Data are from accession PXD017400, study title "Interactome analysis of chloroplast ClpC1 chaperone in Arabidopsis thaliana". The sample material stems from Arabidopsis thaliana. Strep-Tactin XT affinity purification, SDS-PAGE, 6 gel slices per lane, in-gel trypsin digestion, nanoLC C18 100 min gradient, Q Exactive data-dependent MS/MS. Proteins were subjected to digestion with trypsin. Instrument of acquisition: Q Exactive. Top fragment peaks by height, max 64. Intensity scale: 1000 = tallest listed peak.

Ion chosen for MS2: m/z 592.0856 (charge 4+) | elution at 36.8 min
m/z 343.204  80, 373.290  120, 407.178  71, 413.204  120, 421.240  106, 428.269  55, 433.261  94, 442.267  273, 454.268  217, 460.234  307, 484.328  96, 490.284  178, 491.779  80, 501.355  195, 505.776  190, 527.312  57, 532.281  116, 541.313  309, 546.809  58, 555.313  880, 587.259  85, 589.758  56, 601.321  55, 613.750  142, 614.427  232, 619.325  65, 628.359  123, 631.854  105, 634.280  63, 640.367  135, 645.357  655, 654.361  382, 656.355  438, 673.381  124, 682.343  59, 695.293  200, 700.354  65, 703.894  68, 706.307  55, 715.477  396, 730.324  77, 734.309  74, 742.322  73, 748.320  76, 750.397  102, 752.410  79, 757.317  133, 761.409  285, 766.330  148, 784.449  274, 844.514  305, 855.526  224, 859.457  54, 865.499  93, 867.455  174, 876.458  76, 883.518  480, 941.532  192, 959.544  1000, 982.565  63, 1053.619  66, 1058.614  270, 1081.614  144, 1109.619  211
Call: (+27.99)-RFQPVKVPEPTVDETIQILK, more likely than not, 65%
Measured neutral mass: 2364.313 Da
Fragment ions: {"413.204": "int. PTVD", "433.261": "b_7-H2O^2", "442.267": "b_7^2", "454.268": "int. KVPE", "460.234": "b_3", "555.313": "b_9^2", "614.427": "y_5", "628.359": "a_5", "645.357": "b_11-H2O^2", "654.361": "b_11^2", "656.355": "b_5", "703.894": "b_12^2", "715.477": "y_6", "752.410": "b_13-H2O^2", "761.409": "b_13^2", "784.449": "b_6", "844.514": "y_7", "855.526": "a_7", "865.499": "b_7-H2O", "867.455": "b_15-H2O^2", "876.458": "b_15^2", "883.518": "b_7", "941.532": "y_8-H2O", "959.544": "y_8", "1058.614": "y_9", "1081.614": "a_9", "1109.619": "b_9"}